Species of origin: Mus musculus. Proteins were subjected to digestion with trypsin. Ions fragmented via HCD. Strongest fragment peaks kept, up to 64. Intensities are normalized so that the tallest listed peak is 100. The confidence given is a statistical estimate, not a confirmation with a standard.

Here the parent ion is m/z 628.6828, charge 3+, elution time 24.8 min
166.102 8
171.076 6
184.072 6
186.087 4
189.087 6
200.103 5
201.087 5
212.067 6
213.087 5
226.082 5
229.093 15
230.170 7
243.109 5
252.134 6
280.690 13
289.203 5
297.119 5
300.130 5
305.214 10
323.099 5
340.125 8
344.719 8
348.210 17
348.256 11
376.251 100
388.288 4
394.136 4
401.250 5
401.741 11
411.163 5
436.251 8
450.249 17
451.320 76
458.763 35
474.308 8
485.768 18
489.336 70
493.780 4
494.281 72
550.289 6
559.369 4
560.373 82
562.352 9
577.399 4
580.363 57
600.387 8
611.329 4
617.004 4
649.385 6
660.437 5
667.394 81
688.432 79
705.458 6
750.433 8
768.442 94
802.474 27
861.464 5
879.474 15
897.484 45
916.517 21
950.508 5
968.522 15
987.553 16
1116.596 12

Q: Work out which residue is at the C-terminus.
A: K, lysine.

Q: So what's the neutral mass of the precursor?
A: Taking the proton mass 1.00728 off the m/z and then multiplying by 3 gives 1883.027 Da.

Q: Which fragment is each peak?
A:
ion	m/z
y_1 +K(+304.21)	451.320
y_2 +E	580.363
y_3 +S	667.394
y_4 +T	768.442
y_5 +E	897.484
y_6 +A	968.522
b_1 +(+304.21)-A	376.251
b_2 +L	489.336
b_3 +A	560.373
b_4 +Q	688.432
b_5 +N	802.474
b_6 +N	916.517
b_7 +A	987.553
b_8 +E	1116.596
y_2-H2O	562.352
y_3-H2O	649.385
y_4-H2O	750.433
y_5-H2O	879.474
y_6-H2O	950.508
a_1	348.256
a_4	660.437
internal-TS-H2O	171.076
internal-NA	186.087
internal-TS	189.087
internal-AQ	200.103
internal-AE	201.087
internal-NN	229.093
internal-QN	243.109
internal-NNA	300.130
intact tag	305.214

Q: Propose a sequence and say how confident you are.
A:
1. (+304.21)-ALAQNNAETSEK(+304.21) (confidence 99%)

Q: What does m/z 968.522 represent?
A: The signal at m/z 968.522 is annotated y_6: the last 6 residues (AETSEK), charge 1+.

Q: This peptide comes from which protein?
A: Rap1 GTPase-GDP dissociation stimulator 1 (Rap1gds1, E9Q912), residues 33 to 44 (not unique: other genes encoding it, 1).